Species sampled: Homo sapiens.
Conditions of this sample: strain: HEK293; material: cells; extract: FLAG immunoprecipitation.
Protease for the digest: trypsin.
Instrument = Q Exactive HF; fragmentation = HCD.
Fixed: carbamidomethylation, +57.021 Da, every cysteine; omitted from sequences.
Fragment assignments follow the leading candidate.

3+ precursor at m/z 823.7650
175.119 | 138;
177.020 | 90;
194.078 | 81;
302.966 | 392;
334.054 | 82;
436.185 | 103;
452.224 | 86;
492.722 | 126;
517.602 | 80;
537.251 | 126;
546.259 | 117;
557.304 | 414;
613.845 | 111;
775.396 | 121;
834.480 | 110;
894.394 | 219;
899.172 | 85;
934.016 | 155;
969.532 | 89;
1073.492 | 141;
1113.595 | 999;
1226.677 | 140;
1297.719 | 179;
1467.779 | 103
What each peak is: 175.119 [y1], 546.259 [y5], 775.396 [y7], 1113.595 [y10], 557.304 [y10^2+], 1226.677 [y11], 613.845 [y11^2+], 1297.719 [y12], 834.480 [y16^2+], 934.016 [y18^2+], 969.532 [y19^2+], 1073.492 [b11]
Assignment: MPSESAAQSLAVALPLQTKADANR - 90%
Modified residues: none
Monoisotopic mass: 2468.2693 Da
Precursor mass error: +1.6 ppm
Explained intensity: 63%
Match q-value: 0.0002
Taxon: Homo sapiens